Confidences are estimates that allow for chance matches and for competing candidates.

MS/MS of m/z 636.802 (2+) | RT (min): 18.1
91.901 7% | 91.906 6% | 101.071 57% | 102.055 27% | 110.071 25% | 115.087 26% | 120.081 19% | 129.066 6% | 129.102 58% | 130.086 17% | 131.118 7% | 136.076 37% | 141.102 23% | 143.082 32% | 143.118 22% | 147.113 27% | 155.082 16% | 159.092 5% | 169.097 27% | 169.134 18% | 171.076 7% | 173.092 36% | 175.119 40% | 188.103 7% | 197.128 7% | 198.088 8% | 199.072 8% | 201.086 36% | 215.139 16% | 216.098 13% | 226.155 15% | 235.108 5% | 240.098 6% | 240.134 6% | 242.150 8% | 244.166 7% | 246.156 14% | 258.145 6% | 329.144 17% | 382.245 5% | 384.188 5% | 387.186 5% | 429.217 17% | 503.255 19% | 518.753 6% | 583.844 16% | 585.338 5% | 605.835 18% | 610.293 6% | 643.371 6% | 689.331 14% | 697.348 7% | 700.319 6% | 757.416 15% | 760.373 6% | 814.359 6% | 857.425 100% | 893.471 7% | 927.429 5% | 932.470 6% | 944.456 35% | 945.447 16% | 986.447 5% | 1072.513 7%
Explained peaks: [(175.119, "y1"), (246.156, "y2"), (503.255, "y4"), (689.331, "y5"), (760.373, "y6"), (857.425, "y7"), (429.217, "y7++"), (944.456, "y8"), (1072.513, "y9"), (201.086, "b2"), (329.144, "b3"), (927.429, "y8-NH3"), (173.092, "a2"), (384.188, "int. QSPA"), (101.071, "immonium Q"), (102.055, "immonium E"), (159.092, "immonium W")]
Candidate: AEQSPAWQEAR
P(correct): 99%
PTMs: none
Matched intensity: 41%
Bond coverage: 8 of 10
Residues whose order the peaks leave open: A1-E2, Q8-E9

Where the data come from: Proteins were subjected to digestion with trypsin. Acquisition details: instrument Q Exactive HF, fragmentation HCD.